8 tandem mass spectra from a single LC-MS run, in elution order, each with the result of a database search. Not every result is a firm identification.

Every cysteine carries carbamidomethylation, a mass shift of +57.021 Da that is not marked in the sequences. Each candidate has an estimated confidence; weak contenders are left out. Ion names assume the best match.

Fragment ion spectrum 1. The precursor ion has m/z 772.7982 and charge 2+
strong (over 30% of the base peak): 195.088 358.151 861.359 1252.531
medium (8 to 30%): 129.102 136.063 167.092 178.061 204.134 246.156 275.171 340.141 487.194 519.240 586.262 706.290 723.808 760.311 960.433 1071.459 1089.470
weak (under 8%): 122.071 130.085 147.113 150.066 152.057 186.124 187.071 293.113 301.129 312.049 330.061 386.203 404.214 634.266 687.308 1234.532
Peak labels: 147.11 [y1 +K], 204.13 [y2 +G], 275.17 [y3 +A], 404.21 [y4 +E], 519.24 [y5 +D], 634.27 [y6 +D], 195.09 [b2 +GH], 358.15 [b3 +Y], 487.19 [b4 +E], 586.26 [b5 +V], 687.31 [b6 +T], 129.10 [y1-18], 130.09 [y1-17], 186.12 [y2-18], 386.20 [y4-18], 760.31 [y8-98], 861.36 [y9-98], 960.43 [y10-98], 1089.47 [y11-98], 1252.53 [y12-98], 340.14 [b3-18], 167.09 [a2], 723.81 [prec-98(2+)], 293.11 [int YE], 301.13 [int HY]
Peptide matches:
1. GHYEVTGS[Phospho]DDEAGK | 99%
Molecular formula: C60H90N17O29P; Theoretical neutral mass: 1543.5828 Da; Matched intensity: 79%; Protein: AHNAK nucleoprotein (Ahnak, E9Q616); Protein positions: 5600-5613

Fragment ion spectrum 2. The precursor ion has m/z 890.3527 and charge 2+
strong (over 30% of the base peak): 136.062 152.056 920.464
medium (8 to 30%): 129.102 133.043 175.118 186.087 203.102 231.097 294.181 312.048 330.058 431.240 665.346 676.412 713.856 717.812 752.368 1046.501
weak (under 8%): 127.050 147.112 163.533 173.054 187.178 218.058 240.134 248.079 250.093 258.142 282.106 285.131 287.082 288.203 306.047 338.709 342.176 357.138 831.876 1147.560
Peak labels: 147.11 [y1 +K], 294.18 [y2 +F], 431.24 [y3 +H], 665.35 [y5 +SF], 752.37 [y6 +S], 920.46 [y8 +PA], 231.10 [b2 +TE], 129.10 [y1-18], 1046.50 [y10-98], 1147.56 [y11-98], 203.10 [a2], 133.04 [Imm-C(cam)]
Peptide matches:
1. TECGSTGS[Phospho]PASSFHFK | 95%
Molecular formula: C72H107N20O29PS; Theoretical neutral mass: 1778.6971 Da; Matched intensity: 34%; Protein: Eukaryotic elongation factor 2 kinase (Eef2k, O08796); Protein positions: 66-81

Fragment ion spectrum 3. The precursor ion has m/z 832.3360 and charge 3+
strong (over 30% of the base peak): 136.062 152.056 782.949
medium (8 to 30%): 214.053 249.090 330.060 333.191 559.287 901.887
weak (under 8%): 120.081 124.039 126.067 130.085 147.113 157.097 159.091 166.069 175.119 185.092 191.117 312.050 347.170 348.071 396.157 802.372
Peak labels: 147.11 [y1 +K], 333.19 [y2 +W], 559.29 [y4 +PE], 802.37 [y6 +NE], 249.09 [b2 +TM[Oxidation]], 396.16 [b3 +F], 130.09 [y1-17], 901.89 [y15-98(2+)], 185.09 [b2-64], 347.17 [int FAQ], 120.08 [Imm-F], 159.09 [Imm-W]
Peptide matches:
1. TM[Oxidation]FAQVESDDEES[Phospho]KNEPEWK | 50%
2. TM[Oxidation]FAQVES[Phospho]DDEESKNEPEWK | 40%
These differ only in where the modification sits.
Protein: WD repeat-containing protein 70 (Wdr70, Q3TWF6); Protein positions: 634-653

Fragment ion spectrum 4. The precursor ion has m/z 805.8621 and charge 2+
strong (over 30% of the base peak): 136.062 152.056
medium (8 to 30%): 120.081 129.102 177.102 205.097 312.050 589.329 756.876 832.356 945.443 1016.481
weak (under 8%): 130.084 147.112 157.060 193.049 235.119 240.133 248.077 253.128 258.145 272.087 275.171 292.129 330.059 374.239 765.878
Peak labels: 147.11 [y1 +K], 275.17 [y2 +Q], 374.24 [y3 +V], 589.33 [y5 +SQ], 832.36 [y6 +Y[Phospho]], 945.44 [y7 +L], 1016.48 [y8 +A], 205.10 [b2 +GF], 292.13 [b3 +S], 129.10 [y1-18], 130.08 [y1-17], 258.15 [y2-17], 177.10 [a2], 756.88 [prec-98(2+)], 120.08 [Imm-F]
Peptide matches:
1. GFSSDTALY[Phospho]SQVQK | 98%
Molecular formula: C67H104N17O27P; Theoretical neutral mass: 1609.7025 Da; Matched intensity: 48%; Protein: Docking protein 1 (Dok1, P97465); Protein positions: 442-455

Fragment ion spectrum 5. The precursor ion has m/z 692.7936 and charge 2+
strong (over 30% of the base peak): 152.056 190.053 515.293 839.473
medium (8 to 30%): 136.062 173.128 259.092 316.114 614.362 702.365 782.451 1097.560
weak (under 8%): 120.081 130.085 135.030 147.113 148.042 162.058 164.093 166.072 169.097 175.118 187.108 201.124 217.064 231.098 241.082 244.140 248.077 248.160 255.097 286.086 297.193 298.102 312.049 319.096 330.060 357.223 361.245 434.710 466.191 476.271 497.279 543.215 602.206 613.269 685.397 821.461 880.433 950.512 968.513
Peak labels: 175.12 [y1 +R], 613.27 [y5], 880.43 [y8 +PAV], 190.05 [b1 +[Acetyl]-M[Oxidation]], 319.10 [b2 +E], 602.21 [b5 +EGP], 244.14 [y2-98], 357.22 [y3-98], 515.29 [y5-98], 614.36 [y6-98], 685.40 [y7-98], 782.45 [y8-98], 839.47 [y9-98], 968.51 [y10-98], 1097.56 [y11-98], 255.10 [b2-64], 162.06 [a1], 169.10 [int PA], 231.10 [int EE-28], 241.08 [int EE-18], 259.09 [int EE], 298.10 [int EEG-18], 316.11 [int EEG]
Peptide matches:
1. [Acetyl]-M[Oxidation]EEGPAVGTLS[Phospho]R | 98%
Molecular formula: C53H90N15O24PS; Theoretical neutral mass: 1383.5741 Da; Matched intensity: 51%; Protein: Biogenesis of lysosome-related organelles complex 1 subunit 4 (Bloc1s4, Q8VED2); Protein positions: 1-12

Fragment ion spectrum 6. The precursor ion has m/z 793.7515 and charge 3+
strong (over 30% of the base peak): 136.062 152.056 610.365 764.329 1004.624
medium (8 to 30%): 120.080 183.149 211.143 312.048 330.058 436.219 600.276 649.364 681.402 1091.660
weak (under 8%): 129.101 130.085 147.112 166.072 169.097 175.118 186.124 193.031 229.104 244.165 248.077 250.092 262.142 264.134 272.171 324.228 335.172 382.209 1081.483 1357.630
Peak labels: 175.12 [y1 +R], 272.17 [y2 +P], 610.37 [y5 +PLQ], 681.40 [y6 +A], 1004.62 [y9 +PLL], 1091.66 [y10 +S], 764.33 [b6], 382.21 [b7-98(2+)], 600.28 [b11-18(2+)], 324.23 [int PLL]
Peptide matches:
1. TRS[Phospho]EPLPPSATASPLLAPLQPR | 65%
2. T[Phospho]RSEPLPPSATASPLLAPLQPR | 25%
These differ only in where the modification sits.

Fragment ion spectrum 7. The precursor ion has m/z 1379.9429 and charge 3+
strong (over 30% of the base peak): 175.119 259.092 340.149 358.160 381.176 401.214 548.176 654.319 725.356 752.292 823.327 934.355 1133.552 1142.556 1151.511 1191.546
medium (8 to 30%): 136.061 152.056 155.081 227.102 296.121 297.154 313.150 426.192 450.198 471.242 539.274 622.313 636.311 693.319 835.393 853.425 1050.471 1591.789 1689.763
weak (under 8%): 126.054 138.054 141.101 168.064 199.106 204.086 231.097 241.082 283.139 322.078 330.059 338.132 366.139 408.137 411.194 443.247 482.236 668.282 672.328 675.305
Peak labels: 175.12 [y1 +R], 401.21 [y3 +PE], 752.29 [y6 +PSS[Phospho]], 823.33 [y7 +A], 1050.47 [y9 +VQ], 1151.51 [y10 +T], 1689.76 [y15], 1191.55 [y22(2+)], 259.09 [b2 +EE], 358.16 [b3 +V], 471.24 [b4 +I], 654.32 [y6-98], 725.36 [y7-98], 853.43 [y8-98], 934.36 [y8-17], 1591.79 [y15-98], 1142.56 [y22-98(2+)], 241.08 [b2-18], 340.15 [b3-18], 231.10 [a2], 443.25 [a4], 155.08 [int PG], 199.11 [int PE-28], 227.10 [int PE], 283.14 [int PGQ], 297.15 [int QAP], 313.15 [int PSQ], 322.08 [int PGS[Phospho]], 381.18 [int PGPE], 482.24 [int PGQQA], 548.18 [int PGS[Phospho]PE], 668.28 [int PCPGQQ]
Peptide matches:
1. EEVIPGS[Phospho]PEPCPGQQAPGPEPSQPAQELTVQAPSS[Phospho]PER | 75%
2. EEVIPGS[Phospho]PEPCPGQQAPGPEPSQPAQELTVQAPS[Phospho]SPER | 15%
These differ only in where the modification sits.
Protein: Coiled-coil domain-containing protein 86 (Ccdc86, Q9JJ89); Protein positions: 219-256

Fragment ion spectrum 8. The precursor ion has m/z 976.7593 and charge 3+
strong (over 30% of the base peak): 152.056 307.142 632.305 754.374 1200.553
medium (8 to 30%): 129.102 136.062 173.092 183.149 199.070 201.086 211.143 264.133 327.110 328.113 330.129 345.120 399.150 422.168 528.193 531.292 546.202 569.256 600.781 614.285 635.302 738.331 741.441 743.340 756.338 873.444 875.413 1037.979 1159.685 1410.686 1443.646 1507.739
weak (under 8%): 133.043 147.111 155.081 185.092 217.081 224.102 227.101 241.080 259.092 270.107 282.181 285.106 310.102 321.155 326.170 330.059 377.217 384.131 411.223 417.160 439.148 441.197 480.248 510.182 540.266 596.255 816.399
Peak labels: 147.11 [y1 +K], 307.14 [y2 +C], 422.17 [y3 +D], 632.31 [y5 +PL], 873.44 [y7 +LQ], 1200.55 [y10 +PDD], 600.78 [y10(2+)], 1410.69 [y12 +PL], 1507.74 [y13 +P], 754.37 [y13(2+)], 201.09 [b2 +AE], 330.13 [b3 +E], 417.16 [b4 +S], 546.20 [b5 +E], 756.34 [b7 +PL], 129.10 [y1-18], 743.34 [y6-17], 1037.98 [y19-98(2+)], 399.15 [b4-18], 528.19 [b5-18], 738.33 [b7-18], 173.09 [a2], 155.08 [int PG], 183.15 [int PL-28], 185.09 [int PS], 199.07 [int ES-18], 211.14 [int PL], 217.08 [int ES], 227.10 [int EP], 241.08 [int EE-18], 259.09 [int EE], 326.17 [int LPD], 327.11 [int PSC-18], 328.11 [int PDD], 345.12 [int PSC], 441.20 [int LPDD], 569.26 [int PDDLQ], 635.30 [int PPLPDD], 133.04 [Imm-C(cam)]
Peptide matches:
1. AEESEPLPSCPGS[Phospho]PPLPDDLQPLDCK | 75%
2. AEESEPLPS[Phospho]CPGSPPLPDDLQPLDCK | 20%
These differ only in where the modification sits.

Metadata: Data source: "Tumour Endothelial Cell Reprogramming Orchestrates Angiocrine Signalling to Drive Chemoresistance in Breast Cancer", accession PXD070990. The sample was obtained from Mus musculus. The study asks how doxorubicin-induced reprogramming of tumour endothelial cells alters angiocrine signalling and promotes chemoresistance in the MMTV-PyMT mouse breast cancer model. For phosphoproteomics, MMTV-PyMT tumour-derived cancer cells were primed with conditioned media from tumour endothelial cells treated with vehicle or doxorubicin, then treated with vehicle (PBS) or doxorubicin for 45 minutes or 2 days. Experimental condition: strain: MMTV-PyMT tumour-derived cancer cells; material: cultured tumour epithelial cells; time: 2 days; extract: phosphopeptides (TiO2 enrichment). Digestion enzyme: trypsin. Instrument of acquisition: Q Exactive.